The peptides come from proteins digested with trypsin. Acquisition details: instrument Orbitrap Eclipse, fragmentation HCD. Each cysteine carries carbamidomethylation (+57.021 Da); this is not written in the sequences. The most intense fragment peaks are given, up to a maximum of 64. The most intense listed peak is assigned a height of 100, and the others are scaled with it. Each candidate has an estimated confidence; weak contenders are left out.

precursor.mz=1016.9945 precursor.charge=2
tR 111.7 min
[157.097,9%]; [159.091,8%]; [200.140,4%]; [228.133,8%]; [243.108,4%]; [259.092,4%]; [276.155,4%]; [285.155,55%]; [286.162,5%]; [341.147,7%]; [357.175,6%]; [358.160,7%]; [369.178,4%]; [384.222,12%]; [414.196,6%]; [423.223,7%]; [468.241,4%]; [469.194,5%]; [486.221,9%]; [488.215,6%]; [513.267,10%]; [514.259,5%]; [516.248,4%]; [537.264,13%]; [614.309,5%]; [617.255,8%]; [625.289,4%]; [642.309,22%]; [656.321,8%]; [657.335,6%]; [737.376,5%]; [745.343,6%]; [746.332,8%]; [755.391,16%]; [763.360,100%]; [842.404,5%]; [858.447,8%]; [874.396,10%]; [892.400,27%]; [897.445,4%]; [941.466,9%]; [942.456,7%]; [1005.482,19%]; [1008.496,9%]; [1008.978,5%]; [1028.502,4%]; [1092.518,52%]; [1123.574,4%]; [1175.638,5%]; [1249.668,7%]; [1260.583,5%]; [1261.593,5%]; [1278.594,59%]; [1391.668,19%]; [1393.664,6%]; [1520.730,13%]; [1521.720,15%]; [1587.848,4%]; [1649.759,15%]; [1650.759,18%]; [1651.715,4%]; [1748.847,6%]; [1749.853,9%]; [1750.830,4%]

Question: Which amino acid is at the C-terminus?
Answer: K, lysine.

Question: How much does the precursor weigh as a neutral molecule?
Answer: Neutral mass = 2 × (m/z − 1.00728) = 2031.974 Da.

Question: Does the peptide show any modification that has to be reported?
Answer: Nope.

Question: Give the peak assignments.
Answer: 276.155 is y2 +EK | 423.223 is y3 +F | 537.264 is y4 +N | 763.360 is y6 +PE | 892.400 is y7 +E | 1005.482 is y8 +L | 1092.518 is y9 +S | 1278.594 is y10 +W | 1391.668 is y11 +I | 1520.730 is y12 +E | 1649.759 is y13 +E | 1748.847 is y14 +V | 157.097 is b2 +GV | 285.155 is b3 +Q | 384.222 is b4 +V | 513.267 is b5 +E | 642.309 is b6 +E | 755.391 is b7 +I | 941.466 is b8 +W | 1028.502 is b9 +S | 745.343 is y6-H2O | 746.332 is y6-NH3 | 874.396 is y7-H2O | 1260.583 is y10-H2O | 625.289 is b6-NH3 | 737.376 is b7-H2O | 1123.574 is b10-H2O | 614.309 is a6 | 200.140 is int VQ-CO | 228.133 is int VQ | 259.092 is int EE | 341.147 is int PEN | 357.175 is int QVE | 358.160 is int VEE | 486.221 is int QVEE | 488.215 is int PENF | 617.255 is int PENFE | 159.091 is imm(W) | 1261.593 is y10-H2O 13C | 1650.759 is y13 13C | 1749.853 is y14 13C

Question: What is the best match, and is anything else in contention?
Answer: GVQVEEIWSLEPENFEK (secure)

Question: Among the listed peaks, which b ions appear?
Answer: b2, b3, b4, b5, b6, b7, b8 and b9.

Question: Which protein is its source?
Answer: Ubiquitin carboxyl-terminal hydrolase (Uchl5, G3HUN1), residues 29 to 45.